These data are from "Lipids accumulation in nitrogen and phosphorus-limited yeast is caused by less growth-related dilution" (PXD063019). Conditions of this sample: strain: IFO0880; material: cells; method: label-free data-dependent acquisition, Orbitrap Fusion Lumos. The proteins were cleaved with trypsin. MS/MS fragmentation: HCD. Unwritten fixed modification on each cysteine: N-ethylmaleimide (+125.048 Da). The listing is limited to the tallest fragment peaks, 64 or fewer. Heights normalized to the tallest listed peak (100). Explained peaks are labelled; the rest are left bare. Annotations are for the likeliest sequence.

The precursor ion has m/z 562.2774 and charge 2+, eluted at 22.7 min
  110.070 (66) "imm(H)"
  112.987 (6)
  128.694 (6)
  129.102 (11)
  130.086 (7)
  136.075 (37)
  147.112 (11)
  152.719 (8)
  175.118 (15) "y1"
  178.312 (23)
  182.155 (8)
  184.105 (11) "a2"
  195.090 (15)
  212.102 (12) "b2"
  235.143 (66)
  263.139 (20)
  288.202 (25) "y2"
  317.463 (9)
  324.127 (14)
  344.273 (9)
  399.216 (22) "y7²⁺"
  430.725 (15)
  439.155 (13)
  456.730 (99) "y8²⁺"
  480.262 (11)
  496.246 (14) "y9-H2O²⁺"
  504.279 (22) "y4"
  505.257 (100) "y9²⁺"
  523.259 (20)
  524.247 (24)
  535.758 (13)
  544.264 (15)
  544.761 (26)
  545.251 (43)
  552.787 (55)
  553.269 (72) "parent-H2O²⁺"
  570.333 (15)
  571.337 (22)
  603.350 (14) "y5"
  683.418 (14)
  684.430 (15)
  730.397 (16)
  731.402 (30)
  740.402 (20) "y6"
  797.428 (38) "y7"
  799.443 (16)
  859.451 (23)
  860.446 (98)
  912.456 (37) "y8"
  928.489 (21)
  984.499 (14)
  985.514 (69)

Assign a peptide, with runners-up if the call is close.
- NPDGHVSELR	0.99

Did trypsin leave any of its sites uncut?
Zero missed sites.